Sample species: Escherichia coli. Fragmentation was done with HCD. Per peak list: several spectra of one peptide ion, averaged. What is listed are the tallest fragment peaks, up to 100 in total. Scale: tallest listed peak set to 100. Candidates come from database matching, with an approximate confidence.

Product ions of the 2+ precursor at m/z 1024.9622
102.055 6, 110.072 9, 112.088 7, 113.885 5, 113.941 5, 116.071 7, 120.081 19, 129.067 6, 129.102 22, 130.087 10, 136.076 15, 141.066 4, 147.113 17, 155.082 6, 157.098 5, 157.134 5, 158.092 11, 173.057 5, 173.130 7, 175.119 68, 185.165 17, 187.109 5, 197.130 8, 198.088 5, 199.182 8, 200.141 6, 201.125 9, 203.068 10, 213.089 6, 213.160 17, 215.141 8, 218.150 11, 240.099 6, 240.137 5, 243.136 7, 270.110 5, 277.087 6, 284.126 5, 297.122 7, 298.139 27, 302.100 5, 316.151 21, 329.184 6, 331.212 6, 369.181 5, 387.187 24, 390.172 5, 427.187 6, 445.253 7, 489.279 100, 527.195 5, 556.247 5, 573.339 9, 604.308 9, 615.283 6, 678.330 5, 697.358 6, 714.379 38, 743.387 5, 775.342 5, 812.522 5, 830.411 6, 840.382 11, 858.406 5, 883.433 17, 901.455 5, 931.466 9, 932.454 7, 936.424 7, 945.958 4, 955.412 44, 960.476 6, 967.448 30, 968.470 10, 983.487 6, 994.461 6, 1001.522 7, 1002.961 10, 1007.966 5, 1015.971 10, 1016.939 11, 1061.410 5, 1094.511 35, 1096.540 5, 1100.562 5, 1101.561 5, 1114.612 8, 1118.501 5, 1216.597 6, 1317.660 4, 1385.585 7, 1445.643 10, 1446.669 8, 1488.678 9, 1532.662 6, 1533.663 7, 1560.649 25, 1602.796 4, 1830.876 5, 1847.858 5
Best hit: DSLAIFGNDYPTEDGTGVR plus a sodium ion in place of a proton (+21.982 Da), site not determined [0.99]
Protein match: UDP-glucose 4-epimerase (galE, P09147)
Fragment matches:
mz,ion
489.279,y5
175.119,y1
955.412,b9
1094.511,y10
967.448,y18++
298.139,b3-H2O
1560.649,b14
387.187,b4
129.102,int(GV-CO)
316.151,b3
120.081,immonium F
136.076,immonium Y
158.092,y1-NH3
1015.971,p-H2O++
203.068,b2
1445.643,b13
201.125,int(SL)
604.308,y6
931.466,y9
1446.669,b13 isotope
173.130,int(SL-CO)
932.454,y9 isotope
1533.663,y14-NH3 isotope
112.088,immonium R-NH3
1385.585,y13-NH3
1532.662,y14-NH3
102.055,immonium E
331.212,y3
858.406,y16-H2O++
302.100,int(EDG)
369.181,b4-H2O
1118.501,b10
173.057,int(DG)
157.098,int(GV)
775.342,y14++